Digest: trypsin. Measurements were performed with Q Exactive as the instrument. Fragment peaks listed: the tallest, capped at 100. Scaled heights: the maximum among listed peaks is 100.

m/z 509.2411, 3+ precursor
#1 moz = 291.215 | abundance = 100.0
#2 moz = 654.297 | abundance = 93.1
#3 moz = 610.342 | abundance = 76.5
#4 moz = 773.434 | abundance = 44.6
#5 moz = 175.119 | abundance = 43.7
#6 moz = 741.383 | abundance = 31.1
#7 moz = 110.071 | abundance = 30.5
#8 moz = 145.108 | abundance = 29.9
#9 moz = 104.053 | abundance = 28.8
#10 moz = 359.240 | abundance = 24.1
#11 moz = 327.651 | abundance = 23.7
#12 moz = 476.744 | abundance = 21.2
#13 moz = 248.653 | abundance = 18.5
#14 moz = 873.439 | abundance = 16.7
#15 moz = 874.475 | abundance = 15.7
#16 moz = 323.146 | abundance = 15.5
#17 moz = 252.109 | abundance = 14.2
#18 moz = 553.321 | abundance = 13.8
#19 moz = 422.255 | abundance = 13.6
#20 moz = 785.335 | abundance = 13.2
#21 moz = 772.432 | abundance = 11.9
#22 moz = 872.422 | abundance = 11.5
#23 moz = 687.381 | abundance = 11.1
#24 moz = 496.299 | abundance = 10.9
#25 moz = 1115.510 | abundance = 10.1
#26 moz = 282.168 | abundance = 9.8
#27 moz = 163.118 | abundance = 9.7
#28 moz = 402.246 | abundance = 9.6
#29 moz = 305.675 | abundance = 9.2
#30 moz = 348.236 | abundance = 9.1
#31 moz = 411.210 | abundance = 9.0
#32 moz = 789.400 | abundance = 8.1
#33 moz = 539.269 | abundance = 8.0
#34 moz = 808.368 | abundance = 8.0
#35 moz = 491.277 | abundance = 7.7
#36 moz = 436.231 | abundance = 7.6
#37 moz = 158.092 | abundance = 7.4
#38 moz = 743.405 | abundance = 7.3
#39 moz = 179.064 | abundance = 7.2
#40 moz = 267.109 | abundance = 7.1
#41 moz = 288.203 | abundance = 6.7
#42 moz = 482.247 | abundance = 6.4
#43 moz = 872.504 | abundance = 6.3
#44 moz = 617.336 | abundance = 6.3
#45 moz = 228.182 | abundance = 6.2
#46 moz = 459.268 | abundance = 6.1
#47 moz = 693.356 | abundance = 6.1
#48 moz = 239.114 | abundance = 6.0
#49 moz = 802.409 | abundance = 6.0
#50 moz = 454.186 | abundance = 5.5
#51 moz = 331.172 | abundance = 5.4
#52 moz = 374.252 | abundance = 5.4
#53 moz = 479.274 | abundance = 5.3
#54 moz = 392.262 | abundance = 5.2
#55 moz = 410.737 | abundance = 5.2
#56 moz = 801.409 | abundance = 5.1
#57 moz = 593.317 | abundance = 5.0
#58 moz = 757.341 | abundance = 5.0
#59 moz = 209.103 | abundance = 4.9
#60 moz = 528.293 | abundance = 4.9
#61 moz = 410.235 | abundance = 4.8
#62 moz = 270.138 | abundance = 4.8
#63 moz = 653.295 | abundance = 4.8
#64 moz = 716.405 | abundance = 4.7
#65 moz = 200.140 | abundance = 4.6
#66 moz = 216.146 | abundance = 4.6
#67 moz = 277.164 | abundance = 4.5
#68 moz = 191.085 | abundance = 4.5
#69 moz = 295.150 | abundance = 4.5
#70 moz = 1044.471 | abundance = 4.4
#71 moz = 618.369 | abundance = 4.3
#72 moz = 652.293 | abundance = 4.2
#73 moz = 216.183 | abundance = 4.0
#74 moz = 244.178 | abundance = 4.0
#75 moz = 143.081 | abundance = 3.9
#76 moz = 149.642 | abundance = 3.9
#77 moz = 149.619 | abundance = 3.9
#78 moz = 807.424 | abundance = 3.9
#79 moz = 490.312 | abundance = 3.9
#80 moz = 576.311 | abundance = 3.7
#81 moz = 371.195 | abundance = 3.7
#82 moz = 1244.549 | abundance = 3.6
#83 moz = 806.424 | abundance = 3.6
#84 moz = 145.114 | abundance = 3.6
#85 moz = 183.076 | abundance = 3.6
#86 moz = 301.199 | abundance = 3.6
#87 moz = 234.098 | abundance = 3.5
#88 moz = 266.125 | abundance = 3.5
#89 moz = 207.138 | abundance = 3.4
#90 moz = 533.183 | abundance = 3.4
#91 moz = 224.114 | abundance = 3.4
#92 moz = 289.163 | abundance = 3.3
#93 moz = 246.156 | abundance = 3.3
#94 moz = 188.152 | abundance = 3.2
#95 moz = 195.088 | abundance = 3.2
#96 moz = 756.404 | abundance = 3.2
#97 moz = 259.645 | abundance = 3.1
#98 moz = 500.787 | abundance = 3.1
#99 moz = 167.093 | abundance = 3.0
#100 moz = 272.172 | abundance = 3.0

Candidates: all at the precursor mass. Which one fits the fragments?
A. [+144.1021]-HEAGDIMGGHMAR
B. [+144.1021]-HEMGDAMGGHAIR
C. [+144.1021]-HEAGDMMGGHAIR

The answer is [+144.1021]-HEAGDMMGGHAIR, option C. Matched fragment ions of the b and y series: 13 for A, 16 for B and 23 for C.

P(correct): 99%
Identified fragments: y1 at 175.119, y2 at 288.203, y3 at 359.240, y4 at 496.299, y4^2 at 248.653, y5 at 553.321, y5^2 at 277.164, y6 at 610.342, y6^2 at 305.675, y7 at 741.383, y7^2 at 371.195, y8 at 872.422, y10 at 1044.471, y11 at 1115.510, y12 at 1244.549, b1 at 282.168, b2 at 411.210, b3 at 482.247, b4 at 539.269, b4^2 at 270.138, b5 at 654.297, b5^2 at 327.651, b6 at 785.335, y1-17 at 158.092, y4-17 at 479.274, y6-17 at 593.317, a6 at 757.341, int GH-28 at 167.093, int GH at 195.088, int HA at 209.103, int GGH at 252.109, int GHA at 266.125, int GGHA at 323.146, immonium M at 104.053, immonium H at 110.071, cleaved tag at 145.108